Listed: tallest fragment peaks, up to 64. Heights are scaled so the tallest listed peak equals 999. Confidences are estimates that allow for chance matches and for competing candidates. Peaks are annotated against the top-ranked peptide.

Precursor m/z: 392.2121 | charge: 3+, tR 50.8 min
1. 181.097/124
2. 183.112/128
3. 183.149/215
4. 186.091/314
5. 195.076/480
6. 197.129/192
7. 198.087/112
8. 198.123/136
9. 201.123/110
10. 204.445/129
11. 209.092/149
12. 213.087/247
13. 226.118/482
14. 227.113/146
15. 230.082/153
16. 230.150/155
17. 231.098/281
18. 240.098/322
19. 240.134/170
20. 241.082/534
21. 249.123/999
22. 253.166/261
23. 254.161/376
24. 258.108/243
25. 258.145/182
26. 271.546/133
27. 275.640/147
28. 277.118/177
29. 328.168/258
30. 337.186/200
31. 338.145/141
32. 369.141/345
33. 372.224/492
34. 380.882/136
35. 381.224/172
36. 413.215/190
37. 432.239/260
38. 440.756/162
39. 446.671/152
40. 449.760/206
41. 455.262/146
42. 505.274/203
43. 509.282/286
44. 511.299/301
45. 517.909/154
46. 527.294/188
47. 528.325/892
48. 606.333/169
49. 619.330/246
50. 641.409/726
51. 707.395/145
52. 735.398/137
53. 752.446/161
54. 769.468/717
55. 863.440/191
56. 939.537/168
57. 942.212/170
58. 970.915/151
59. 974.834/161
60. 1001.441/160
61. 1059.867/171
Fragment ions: 372.224 y3 +PQK, 528.325 y4 +R, 641.409 y5 +I, 769.468 y6 +Q, 449.760 y7^2 +E, 277.118 b2 +FE, 258.145 y2-NH3, 511.299 y4-NH3, 752.446 y6-NH3, 440.756 y7-H2O^2, 505.274 y8-H2O^2, 249.123 a2, 527.294 int EQIR
Call: FEEQIRPQK (confidence 0.99)
Molecular formula: C52H83N15O16
Calculated mass: 1173.6142 Da
Intensity explained: 35%
Backbone bonds with an ion: 5 of 8
Precursor neutral mass: 1173.614 Da

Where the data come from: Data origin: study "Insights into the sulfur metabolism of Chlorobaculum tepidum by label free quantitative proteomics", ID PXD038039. This one is from Chlorobaculum tepidum TLS. Experimental condition: material: whole cell lysate; time: 20 hours post incubation. Protein digestion was performed with trypsin. Frag. method: HCD.